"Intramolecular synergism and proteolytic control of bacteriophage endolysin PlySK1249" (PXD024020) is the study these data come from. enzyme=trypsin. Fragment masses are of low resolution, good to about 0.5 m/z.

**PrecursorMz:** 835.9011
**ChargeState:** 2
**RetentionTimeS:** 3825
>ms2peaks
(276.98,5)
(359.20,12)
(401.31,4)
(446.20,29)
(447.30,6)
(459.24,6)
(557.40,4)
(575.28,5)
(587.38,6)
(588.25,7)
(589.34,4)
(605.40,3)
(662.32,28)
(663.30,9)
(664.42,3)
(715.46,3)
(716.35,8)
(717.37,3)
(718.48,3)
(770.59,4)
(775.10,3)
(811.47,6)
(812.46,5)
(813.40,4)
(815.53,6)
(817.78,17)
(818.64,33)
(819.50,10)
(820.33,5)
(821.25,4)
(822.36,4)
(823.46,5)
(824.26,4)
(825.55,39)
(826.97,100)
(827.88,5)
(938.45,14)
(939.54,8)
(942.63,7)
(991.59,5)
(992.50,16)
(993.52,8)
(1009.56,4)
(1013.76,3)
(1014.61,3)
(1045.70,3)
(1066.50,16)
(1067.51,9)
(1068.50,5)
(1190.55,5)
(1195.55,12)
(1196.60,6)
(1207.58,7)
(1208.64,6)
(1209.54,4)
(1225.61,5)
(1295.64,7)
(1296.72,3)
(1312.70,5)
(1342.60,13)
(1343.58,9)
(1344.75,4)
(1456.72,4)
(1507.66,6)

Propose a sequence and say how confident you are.
1. QSIFEQLYSESPDK: very high, 99%

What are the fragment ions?
826.97 = prec-H2O²⁺ | 825.55 = y7 | 446.20 = y4 | 662.32 = y6 | 992.50 = b8-NH3 | 1066.50 = y9 | 938.45 = y8 | 1342.60 = y11 | 359.20 = y3 | 1195.55 = y10 | 663.30 = y6 13C | 1343.58 = y11 13C | 1067.51 = y9 13C | 939.54 = y8 13C | 993.52 = b8-NH3 13C | 716.35 = b6-NH3 | 588.25 = b5-NH3 | 1207.58 = b10-H2O | 1295.64 = b11-NH3 | 587.38 = b5-H2O | 1196.60 = y10 13C | 459.24 = b4-NH3 | 447.30 = y4 13C | 1507.66 = b13-NH3 | 1225.61 = b10 | 991.59 = b8-H2O | 575.28 = y5 | 1312.70 = b11 | 1009.56 = b8 | 715.46 = b6-H2O | 717.37 = b6-NH3 13C | 1296.72 = b11-NH3 13C | 605.40 = b5